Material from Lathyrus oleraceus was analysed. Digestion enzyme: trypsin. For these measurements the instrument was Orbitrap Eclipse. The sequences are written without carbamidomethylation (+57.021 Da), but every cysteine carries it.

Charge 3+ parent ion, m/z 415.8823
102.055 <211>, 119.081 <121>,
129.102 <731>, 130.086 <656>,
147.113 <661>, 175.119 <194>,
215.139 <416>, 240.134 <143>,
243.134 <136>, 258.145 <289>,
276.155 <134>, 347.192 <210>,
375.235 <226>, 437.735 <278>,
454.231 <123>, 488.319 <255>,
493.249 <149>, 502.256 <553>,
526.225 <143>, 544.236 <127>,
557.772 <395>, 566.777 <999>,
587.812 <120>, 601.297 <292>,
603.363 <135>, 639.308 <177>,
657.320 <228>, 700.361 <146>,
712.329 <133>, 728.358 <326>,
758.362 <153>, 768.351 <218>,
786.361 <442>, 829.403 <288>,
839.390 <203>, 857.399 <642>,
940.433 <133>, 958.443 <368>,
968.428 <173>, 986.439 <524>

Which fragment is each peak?
y1 +K: 147.113
y2 +E: 276.155
y3 +A: 347.192
y7++: 437.735
y8++ +E: 502.256
y9++ +E: 566.777
b2 +IE: 243.134
b5 +EER: 657.320
y1-H2O: 129.102
y1-NH3: 130.086
y2-H2O: 258.145
y8-H2O++: 493.249
y9-H2O++: 557.772
b5-H2O: 639.308
a2: 215.139
int EEER: 544.236
E immonium: 102.055

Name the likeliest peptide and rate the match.
IEEERIEAEK
How sure: confident